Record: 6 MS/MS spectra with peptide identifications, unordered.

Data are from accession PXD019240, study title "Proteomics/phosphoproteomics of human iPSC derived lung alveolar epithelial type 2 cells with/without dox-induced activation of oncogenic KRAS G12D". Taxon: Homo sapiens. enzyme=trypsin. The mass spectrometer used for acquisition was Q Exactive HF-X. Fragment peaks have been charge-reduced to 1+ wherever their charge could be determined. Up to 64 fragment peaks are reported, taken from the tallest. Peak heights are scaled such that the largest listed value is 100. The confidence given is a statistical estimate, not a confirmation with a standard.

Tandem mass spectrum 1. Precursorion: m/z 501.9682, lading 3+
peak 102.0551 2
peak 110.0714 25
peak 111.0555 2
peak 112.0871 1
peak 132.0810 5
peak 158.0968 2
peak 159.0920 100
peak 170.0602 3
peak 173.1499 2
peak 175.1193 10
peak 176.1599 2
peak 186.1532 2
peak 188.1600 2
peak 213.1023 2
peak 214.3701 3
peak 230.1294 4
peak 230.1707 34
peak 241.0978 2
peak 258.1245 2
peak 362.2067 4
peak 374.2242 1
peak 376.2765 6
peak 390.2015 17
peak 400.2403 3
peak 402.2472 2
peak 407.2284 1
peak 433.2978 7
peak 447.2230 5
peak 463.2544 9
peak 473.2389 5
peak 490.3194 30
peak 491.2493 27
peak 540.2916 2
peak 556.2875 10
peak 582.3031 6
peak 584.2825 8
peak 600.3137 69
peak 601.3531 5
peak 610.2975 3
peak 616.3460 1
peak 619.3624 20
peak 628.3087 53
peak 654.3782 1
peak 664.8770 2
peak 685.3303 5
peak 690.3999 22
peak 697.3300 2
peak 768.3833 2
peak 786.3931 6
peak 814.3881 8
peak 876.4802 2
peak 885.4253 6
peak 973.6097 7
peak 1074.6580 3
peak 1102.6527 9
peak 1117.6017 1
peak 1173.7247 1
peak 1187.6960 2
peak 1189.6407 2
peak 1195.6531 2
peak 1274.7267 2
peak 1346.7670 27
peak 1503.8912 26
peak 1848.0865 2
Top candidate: (+229.16)-SGLEK(+229.16)EVQR [good, 90%]
Modified residues: a TMT 6/10/11-plex tag on the N-terminus and a TMT 6/10/11-plex tag on K5
Monoisotopic mass: 1502.8822 Da
Peak labels:
intact tag 230.1707
prec 1503.8912
y1 175.1193
b6 1102.6527
b5 973.6097
a6 1074.6580
imm. E 102.0551
y3 402.2472
y8 1187.6960
imm. R-17 112.0871
b2 374.2242
b4 616.3460

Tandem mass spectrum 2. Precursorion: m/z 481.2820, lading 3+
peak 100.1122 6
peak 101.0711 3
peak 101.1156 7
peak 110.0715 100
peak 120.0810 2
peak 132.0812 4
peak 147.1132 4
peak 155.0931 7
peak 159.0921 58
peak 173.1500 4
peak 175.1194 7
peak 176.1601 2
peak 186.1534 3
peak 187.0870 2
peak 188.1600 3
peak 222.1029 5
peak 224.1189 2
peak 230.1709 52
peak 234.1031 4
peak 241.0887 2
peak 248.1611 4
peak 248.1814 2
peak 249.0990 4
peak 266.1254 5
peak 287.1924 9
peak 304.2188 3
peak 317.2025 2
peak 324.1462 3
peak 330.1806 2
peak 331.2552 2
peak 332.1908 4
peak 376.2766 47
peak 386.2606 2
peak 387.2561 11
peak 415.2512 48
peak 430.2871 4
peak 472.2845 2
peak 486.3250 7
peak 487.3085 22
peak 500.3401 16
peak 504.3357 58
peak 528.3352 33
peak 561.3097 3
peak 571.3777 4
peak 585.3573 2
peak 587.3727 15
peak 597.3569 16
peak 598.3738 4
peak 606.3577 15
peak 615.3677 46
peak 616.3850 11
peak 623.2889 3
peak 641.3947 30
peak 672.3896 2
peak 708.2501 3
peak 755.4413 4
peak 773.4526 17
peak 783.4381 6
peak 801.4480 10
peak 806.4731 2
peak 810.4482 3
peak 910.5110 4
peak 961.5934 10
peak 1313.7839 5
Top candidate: (+229.16)-GQLSWHQK(+229.16) [firm, 99%]
Modified residues: a TMT 6/10/11-plex tag on the N-terminus and a TMT 6/10/11-plex tag on K8
Monoisotopic mass: 1440.8243 Da
Peak labels:
imm. H 110.0715
imm. W 159.0921
y2 504.3357
intact tag 230.1709
b2 415.2512
y1 376.2766
b4 615.3677
b3 528.3352
y3 641.3947
y2-17 487.3085
a5 773.4526
b4-18 597.3569
a3 500.3401
a4 587.3727
a2 387.2561
b5 801.4480
b1 287.1924
y2-18 486.3250
b5-18 783.4381
HQ internal 266.1254
imm. Q 101.0711
y4-17 810.4482
WH internal 324.1462

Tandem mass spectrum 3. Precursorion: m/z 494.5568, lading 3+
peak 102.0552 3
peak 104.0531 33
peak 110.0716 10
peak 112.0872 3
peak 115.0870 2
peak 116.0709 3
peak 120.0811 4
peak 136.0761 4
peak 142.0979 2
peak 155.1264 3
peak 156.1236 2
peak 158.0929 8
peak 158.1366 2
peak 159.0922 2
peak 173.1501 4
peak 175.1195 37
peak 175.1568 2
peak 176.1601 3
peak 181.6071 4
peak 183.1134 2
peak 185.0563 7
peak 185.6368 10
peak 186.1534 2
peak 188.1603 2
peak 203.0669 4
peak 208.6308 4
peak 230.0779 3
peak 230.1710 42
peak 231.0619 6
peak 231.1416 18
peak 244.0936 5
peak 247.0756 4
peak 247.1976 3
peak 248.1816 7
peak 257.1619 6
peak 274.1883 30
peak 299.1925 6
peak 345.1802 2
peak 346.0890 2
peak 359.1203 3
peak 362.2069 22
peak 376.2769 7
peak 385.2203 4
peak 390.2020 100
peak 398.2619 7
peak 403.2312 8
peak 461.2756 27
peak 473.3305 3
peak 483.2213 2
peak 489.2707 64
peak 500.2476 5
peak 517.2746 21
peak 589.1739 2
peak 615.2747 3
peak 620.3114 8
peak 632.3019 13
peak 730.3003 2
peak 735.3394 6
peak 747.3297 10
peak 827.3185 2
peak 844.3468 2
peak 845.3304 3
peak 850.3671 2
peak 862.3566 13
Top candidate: (+229.16)-C(+57.02)VMDDDNEVR [firm, 99%]
Modified residues: a TMT 6/10/11-plex tag on the N-terminus and carbamidomethylation on C1
Monoisotopic mass: 1480.6489 Da
Peak labels:
b1 390.2020
b2 489.2707
intact tag 230.1710
y1 175.1195
imm. M 104.0531
y2 274.1883
a2 461.2756
a1 362.2069
y4 517.2746
y7 862.3566
y5 632.3019
y6 747.3297
y1-17 158.0929
y3 403.2312
b3 620.3114
DD internal 231.0619
b4 735.3394
y2-17 257.1619
NE internal 244.0936
y4-17 500.2476
DD-28 internal 203.0669
y3-18 385.2203
MD internal 247.0756
y7-17 845.3304
imm. R-17 112.0872
DN internal 230.0779
y5-17 615.2747
DNE internal 359.1203
imm. E 102.0552
y7-18 844.3468
DDD internal 346.0890
y6-17 730.3003
b5 850.3671

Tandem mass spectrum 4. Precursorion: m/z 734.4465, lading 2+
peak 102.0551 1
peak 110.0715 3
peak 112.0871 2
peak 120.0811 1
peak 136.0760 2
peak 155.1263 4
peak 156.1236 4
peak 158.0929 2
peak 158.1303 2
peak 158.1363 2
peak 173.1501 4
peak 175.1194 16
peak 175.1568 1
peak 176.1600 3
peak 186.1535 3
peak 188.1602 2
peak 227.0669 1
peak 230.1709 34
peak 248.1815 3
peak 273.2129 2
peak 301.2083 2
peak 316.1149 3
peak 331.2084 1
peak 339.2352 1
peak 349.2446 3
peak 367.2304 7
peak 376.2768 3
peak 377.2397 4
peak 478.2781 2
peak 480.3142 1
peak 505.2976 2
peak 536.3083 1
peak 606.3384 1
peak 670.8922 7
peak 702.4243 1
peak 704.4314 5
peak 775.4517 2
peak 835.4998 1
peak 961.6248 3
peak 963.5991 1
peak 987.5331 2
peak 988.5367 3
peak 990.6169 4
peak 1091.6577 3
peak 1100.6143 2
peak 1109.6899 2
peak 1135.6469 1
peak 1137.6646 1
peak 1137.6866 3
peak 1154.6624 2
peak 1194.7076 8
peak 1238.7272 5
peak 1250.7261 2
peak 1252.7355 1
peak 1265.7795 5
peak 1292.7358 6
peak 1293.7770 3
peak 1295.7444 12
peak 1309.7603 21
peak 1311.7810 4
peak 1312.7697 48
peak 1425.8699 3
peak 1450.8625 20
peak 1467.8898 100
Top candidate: (+229.16)-FQK(+229.16)QFGVR [good, 90%]
Modified residues: a TMT 6/10/11-plex tag on the N-terminus and a TMT 6/10/11-plex tag on K3
Monoisotopic mass: 1466.8764 Da
Peak labels:
prec 1467.8898
intact tag 230.1709
y1 175.1194
b6 1194.7076
a7 1265.7795
b4 990.6169
b1 377.2397
b7 1293.7770
y7 1091.6577
b5 1137.6866
a1 349.2446
a5 1109.6899
y1-17 158.0929
imm. R-17 112.0871
b2 505.2976
y4 478.2781
y3 331.2084
imm. F 120.0811
y6 963.5991
y5 606.3384

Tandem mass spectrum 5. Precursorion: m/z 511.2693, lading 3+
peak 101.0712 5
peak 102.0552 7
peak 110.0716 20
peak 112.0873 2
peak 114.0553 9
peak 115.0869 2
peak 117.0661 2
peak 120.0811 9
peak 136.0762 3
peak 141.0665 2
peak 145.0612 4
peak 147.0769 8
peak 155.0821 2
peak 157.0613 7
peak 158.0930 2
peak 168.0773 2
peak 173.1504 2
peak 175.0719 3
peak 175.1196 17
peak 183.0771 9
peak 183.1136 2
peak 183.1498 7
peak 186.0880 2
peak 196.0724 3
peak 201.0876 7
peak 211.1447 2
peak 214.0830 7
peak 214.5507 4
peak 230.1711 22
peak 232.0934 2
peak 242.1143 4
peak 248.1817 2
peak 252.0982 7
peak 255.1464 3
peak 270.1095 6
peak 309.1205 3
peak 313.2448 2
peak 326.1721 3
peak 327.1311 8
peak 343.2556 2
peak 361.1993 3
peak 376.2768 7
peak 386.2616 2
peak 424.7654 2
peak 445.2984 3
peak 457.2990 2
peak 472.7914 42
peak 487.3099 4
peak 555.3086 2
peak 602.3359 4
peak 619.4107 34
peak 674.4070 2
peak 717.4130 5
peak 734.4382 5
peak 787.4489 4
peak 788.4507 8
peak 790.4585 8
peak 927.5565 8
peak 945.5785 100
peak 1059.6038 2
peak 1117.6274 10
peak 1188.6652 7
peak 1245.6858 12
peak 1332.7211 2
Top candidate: (+42.01)-ASSGAGDPLDSK(+229.16)R [firm, 99%]
Modified residues: acetylation on the N-terminus and a TMT 6/10/11-plex tag on K12
Monoisotopic mass: 1530.7841 Da
Peak labels:
y6^2 472.7914
y3 619.4107
intact tag 230.1711
y1 175.1196
b1 114.0553
b2-18 183.0771
y6-17 927.5565
b4-18 327.1311
SSG-18 internal 214.0830
b2 201.0876
b3-18 270.1095
y4 734.4382
y4-17 717.4130
DPL internal 326.1721
imm. R-17 112.0873
y1-17 158.0930
GAG internal 186.0880
SSG internal 232.0934
y7 1059.6038

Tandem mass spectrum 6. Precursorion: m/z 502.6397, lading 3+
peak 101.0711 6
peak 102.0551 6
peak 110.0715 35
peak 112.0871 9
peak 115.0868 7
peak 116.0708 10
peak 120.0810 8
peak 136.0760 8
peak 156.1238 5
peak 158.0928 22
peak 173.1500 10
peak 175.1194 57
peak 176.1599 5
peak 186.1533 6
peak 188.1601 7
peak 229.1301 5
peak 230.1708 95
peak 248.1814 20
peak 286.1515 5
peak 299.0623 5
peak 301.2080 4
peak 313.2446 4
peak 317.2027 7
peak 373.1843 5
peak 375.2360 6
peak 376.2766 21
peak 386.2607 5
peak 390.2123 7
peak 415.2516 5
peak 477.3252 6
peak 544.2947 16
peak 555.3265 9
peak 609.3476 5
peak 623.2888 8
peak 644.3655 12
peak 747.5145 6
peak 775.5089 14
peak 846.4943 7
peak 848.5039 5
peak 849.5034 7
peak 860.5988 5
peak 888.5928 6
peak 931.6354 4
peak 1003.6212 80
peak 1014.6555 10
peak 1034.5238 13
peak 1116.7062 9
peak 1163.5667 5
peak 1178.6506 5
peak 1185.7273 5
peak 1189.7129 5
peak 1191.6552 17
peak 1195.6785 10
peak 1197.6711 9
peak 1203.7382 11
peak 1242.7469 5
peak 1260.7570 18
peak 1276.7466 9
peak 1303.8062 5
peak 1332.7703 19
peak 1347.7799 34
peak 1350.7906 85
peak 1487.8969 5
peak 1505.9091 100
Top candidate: (+229.16)-STK(+229.16)IDLSGAR [firm, 99%]
Modified residues: a TMT 6/10/11-plex tag on the N-terminus and a TMT 6/10/11-plex tag on K3
Monoisotopic mass: 1504.8979 Da
Peak labels:
prec 1505.9091
intact tag 230.1708
b5 1003.6212
y1 175.1194
y1-17 158.0928
b8 1260.7570
b3 775.5089
b7 1203.7382
b6 1116.7062
imm. R-17 112.0871
b1 317.2027
y4 390.2123
b4 888.5928
a3 747.5145
a4 860.5988
y3-17 286.1515
y4-17 373.1843
b8-18 1242.7469
y2-17 229.1301
y9 1189.7129
b7-18 1185.7273